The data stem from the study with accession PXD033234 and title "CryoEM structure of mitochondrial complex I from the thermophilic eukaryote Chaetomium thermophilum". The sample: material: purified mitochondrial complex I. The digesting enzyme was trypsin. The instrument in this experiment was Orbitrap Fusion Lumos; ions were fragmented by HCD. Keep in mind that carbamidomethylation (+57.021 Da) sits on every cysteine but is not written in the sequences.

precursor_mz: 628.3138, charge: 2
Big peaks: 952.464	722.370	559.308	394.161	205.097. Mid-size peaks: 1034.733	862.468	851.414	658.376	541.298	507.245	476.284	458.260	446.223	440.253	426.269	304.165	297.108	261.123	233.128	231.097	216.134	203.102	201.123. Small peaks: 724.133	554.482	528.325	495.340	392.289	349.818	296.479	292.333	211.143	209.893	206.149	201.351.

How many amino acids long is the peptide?
It contains 11 residues.

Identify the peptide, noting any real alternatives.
{"GFVTESKLPYD": "99%"}

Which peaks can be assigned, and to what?
201.123 = internal-VT, 203.102 = internal-TE-CO, 205.097 = b2, 211.143 = internal-LP, 216.134 = internal-SK, 231.097 = internal-TE, 233.128 = internal-PY-CO, 261.123 = internal-PY, 297.108 = y2, 304.165 = b3, 394.161 = y3, 426.269 = internal-SKLP, 446.223 = internal-TESK, 458.260 = internal-ESKL, 507.245 = y4, 722.370 = y6, 851.414 = y7, 862.468 = b8, 952.464 = y8

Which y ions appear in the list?
y2, y3, y4, y6, y7 and y8.